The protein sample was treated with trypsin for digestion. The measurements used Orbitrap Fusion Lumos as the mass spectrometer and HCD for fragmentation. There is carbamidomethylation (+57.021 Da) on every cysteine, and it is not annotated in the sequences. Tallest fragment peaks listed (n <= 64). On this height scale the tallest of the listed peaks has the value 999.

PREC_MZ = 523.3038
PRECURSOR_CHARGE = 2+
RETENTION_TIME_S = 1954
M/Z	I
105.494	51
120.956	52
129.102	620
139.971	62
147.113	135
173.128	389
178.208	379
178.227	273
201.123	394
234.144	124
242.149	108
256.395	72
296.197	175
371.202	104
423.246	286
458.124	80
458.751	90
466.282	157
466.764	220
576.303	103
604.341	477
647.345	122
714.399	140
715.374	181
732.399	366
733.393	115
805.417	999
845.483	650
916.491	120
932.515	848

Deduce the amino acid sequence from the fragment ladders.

Precursor m/z 523.3038 at 2+ works out to 1044.593 Da neutral mass.

y ions read from the C-terminal end; the starting point is water plus a proton (19.018):
y1 147.113: +128.095 = K
y2 234.144: +87.031 = S
y(n) 604.341: +370.197 = a stretch that the mass alone does not identify
y(n) 732.399: +128.058 = Q
y(n) 845.483: +113.084 = L/I
y(n) 932.515: +87.032 = S
The last y ion falls 113.09 short of MH+, which corresponds to L/I

What the steps support is LSLQ[370.197 Da]SK; they leave the rest open. Any L could be I.

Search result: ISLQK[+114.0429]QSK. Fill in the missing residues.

- K[+114.0429]Q: calculated 370.196, observed 370.197
Whole peptide: calculated 1044.593 Da, measured 1044.593.

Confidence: 0.99
Ions assigned: 932.515 = y7, 845.483 = y6, 129.102 = y1-18, 604.341 = y4, 201.123 = b2, 173.128 = a2, 732.399 = y5, 423.246 = y6(2+), 466.764 = y7(2+), 715.374 = y5-17, 296.197 = b3-18, 147.113 = y1, 234.144 = y2, 242.149 = int LQ, 371.202 = int QK[+114.0429]